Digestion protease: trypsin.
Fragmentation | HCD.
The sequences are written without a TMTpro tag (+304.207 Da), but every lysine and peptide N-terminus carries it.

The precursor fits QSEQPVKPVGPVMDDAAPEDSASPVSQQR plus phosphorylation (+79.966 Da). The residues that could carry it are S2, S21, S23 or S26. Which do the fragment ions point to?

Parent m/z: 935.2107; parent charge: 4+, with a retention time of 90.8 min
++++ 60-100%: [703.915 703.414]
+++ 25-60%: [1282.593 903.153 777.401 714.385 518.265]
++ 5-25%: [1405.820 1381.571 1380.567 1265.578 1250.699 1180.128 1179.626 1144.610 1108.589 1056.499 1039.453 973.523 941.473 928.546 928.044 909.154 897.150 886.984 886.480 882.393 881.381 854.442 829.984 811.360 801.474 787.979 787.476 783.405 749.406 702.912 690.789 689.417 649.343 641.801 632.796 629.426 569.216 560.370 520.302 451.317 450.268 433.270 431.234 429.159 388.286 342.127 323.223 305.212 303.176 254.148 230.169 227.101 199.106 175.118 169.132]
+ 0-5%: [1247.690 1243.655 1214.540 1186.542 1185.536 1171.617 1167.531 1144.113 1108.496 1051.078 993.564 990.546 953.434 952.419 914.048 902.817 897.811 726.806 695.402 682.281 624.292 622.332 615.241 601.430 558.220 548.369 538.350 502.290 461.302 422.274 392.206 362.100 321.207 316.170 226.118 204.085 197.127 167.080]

y7 at 881.381 and y8 at 952.419 will fit S23 but will not fit S21. y4 at 518.265 and y6 at 714.385: consistent with S23, not with S26. Modification at S23 explains b7^2 at 703.414, b4 at 777.401 and b9^2 at 801.474; modification at S2 does not. The site is S23, and the peptide is written QSEQPVKPVGPVMDDAAPEDSAS(+79.97)PVSQQR.

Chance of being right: 0.99
Peak assignments:
ion	m/z
internal PV-CO	169.13
y1	175.12
internal PV	197.13
internal PE-CO	199.11
internal QP	226.12
internal PE	227.10
internal PVG	254.15
y2	303.18
tag ion	305.21
internal PED	342.13
internal MDD	362.10
y7-H3PO4^2	392.21
internal PEDS	429.16
y3	431.23
b1	433.27
internal PVGPV	450.27
b2-H2O	502.29
y4	518.27
b2	520.30
internal PVMDD	558.22
internal PVK	629.43
y12-H3PO4^2	641.80
b3	649.34
y12-NH3^2	682.28
y12^2	690.79
b7^2	703.41
b7^2 M+1	703.92
y6	714.39
a4	749.41
b4	777.40
y7-H3PO4	783.41
b9^2	801.47
b10^2	829.98
y8-H3PO4	854.44
y7	881.38
b12^2	928.04
b12^2 M+1	928.55
y9-H3PO4	941.47
y8	952.42
b6	973.52
b13^2	993.56
y9	1039.45
b14^2	1051.08
y10-H3PO4	1056.50
b15^2	1108.59
b16^2	1144.11
b17^2	1179.63
b17^2 M+1	1180.13
y11-H3PO4	1185.54
y11-H3PO4 M+1	1186.54
y12-H3PO4	1282.59
y12	1380.57
y12 M+1	1381.57
b7	1405.82